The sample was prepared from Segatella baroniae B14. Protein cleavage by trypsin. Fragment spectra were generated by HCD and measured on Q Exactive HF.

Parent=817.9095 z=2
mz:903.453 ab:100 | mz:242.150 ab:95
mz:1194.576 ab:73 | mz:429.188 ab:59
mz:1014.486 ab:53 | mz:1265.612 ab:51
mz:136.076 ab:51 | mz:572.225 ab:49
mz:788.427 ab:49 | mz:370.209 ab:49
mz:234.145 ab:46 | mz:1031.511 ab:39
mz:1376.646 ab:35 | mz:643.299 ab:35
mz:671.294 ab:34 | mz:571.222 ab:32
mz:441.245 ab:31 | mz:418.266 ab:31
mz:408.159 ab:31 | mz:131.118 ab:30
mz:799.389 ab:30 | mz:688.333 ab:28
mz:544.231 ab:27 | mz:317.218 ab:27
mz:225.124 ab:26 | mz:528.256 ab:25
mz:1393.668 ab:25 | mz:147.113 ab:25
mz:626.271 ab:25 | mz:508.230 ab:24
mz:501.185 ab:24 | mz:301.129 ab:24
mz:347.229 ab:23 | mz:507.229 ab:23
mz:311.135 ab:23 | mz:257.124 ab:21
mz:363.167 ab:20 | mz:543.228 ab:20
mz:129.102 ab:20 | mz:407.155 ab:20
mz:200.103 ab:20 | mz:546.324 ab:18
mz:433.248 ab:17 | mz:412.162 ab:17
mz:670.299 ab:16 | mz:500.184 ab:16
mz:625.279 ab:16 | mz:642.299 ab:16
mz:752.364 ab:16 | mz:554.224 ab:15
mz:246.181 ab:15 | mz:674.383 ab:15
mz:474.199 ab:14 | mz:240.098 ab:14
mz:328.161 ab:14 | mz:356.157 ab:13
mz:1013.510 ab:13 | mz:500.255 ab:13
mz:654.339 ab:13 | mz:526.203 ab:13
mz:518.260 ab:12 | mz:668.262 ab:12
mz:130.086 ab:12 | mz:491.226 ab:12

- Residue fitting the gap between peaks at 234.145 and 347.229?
  The match is leucine or isoleucine (L/I): gap 113.084, residue mass 113.084.

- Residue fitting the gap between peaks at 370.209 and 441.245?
  It works out to 71.036, which fits alanine (A) (residue mass 71.037).

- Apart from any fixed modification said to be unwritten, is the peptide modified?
  None to report.

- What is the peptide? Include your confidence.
  IQQAYQDNQQALSK (99%)

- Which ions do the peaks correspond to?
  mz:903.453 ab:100 y8 | mz:242.150 ab:95 b2
mz:1194.576 ab:73 y10 | mz:429.188 ab:59 n/a
mz:1014.486 ab:53 y9-NH3 | mz:1265.612 ab:51 y11
mz:136.076 ab:51 imm Y | mz:572.225 ab:49 n/a
mz:788.427 ab:49 y7 | mz:370.209 ab:49 b3
mz:234.145 ab:46 y2 | mz:1031.511 ab:39 y9
mz:1376.646 ab:35 y12-NH3 | mz:643.299 ab:35 n/a
mz:671.294 ab:34 n/a | mz:571.222 ab:32 n/a
mz:441.245 ab:31 b4 | mz:418.266 ab:31 y4
mz:408.159 ab:31 n/a | mz:131.118 ab:30 n/a
mz:799.389 ab:30 n/a | mz:688.333 ab:28 y12-H2O^2
mz:544.231 ab:27 n/a | mz:317.218 ab:27 n/a
mz:225.124 ab:26 b2-NH3 | mz:528.256 ab:25 n/a
mz:1393.668 ab:25 y12 | mz:147.113 ab:25 y1
mz:626.271 ab:25 n/a | mz:508.230 ab:24 n/a
mz:501.185 ab:24 n/a | mz:301.129 ab:24 n/a
mz:347.229 ab:23 y3 | mz:507.229 ab:23 n/a
mz:311.135 ab:23 n/a | mz:257.124 ab:21 int QQ
mz:363.167 ab:20 int QAY | mz:543.228 ab:20 n/a
mz:129.102 ab:20 y1-H2O | mz:407.155 ab:20 int YQD
mz:200.103 ab:20 int QA | mz:546.324 ab:18 y5
mz:433.248 ab:17 n/a | mz:412.162 ab:17 n/a
mz:670.299 ab:16 n/a | mz:500.184 ab:16 n/a
mz:625.279 ab:16 n/a | mz:642.299 ab:16 n/a
mz:752.364 ab:16 y13-H2O^2 | mz:554.224 ab:15 n/a
mz:246.181 ab:15 n/a | mz:674.383 ab:15 y6
mz:474.199 ab:14 n/a | mz:240.098 ab:14 n/a
mz:328.161 ab:14 int QQA | mz:356.157 ab:13 n/a
mz:1013.510 ab:13 y9-H2O | mz:500.255 ab:13 n/a
mz:654.339 ab:13 n/a | mz:526.203 ab:13 n/a
mz:518.260 ab:12 n/a | mz:668.262 ab:12 n/a
mz:130.086 ab:12 y1-NH3 | mz:491.226 ab:12 int QQAY

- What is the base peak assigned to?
  m/z 903.453 is labelled y8, which refers to the last 8 residues (DNQQALSK), charge 1+.

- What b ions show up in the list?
  b2, b3 and b4.